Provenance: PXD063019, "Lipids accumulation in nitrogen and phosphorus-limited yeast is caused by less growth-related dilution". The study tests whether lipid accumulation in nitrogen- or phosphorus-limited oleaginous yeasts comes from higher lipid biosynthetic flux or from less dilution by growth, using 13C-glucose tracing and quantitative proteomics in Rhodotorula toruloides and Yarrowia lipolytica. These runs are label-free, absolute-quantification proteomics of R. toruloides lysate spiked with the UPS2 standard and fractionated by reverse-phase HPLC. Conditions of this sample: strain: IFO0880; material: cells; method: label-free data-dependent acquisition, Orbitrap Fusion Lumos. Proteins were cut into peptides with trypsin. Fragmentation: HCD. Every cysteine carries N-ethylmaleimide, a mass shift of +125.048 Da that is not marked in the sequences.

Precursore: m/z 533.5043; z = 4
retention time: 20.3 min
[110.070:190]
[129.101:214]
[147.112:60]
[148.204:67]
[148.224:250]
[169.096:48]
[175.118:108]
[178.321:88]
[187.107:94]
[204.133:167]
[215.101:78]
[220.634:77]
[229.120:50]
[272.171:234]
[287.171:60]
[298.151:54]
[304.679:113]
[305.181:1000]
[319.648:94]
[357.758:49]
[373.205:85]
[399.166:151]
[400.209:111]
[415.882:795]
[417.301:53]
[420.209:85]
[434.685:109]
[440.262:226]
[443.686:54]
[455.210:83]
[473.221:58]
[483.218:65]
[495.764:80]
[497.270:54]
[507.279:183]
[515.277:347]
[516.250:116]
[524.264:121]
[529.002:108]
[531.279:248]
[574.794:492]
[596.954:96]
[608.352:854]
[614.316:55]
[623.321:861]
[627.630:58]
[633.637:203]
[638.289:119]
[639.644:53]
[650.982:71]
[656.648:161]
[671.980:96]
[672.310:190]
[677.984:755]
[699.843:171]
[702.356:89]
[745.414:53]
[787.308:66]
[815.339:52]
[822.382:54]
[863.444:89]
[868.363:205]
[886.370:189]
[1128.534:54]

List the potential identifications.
{"VDQM(ox)HTSAPSASSAHPAPPAR": "99%"}

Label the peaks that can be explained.
623.321  y13++
608.352  y6
415.882  y13+++
677.984  y20+++
574.794  y12++
531.279  y11++
440.262  y4
868.363  b8-H2O
110.070  immonium H
886.370  b8
399.166  b7-H2O++
304.679  y6++
400.209  y8-NH3++
434.685  b8-H2O++
175.118  y1
529.002  prec-H2O++++
596.954  y18+++
187.107  a2
702.356  y15++
373.205  y7++
495.764  y10++
215.101  b2
220.634  y4++
483.218  b9-H2O++
614.316  y13-H2O++
443.686  b8++
745.414  y7
639.644  y19+++
815.339  b7
169.096  AP internal

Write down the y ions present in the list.
y1, y4, y6, y7, y10, y11, y12, y13, y15, y18, y19 and y20.

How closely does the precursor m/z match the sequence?
Calculated m/z: 533.5051; error: -1.5 ppm.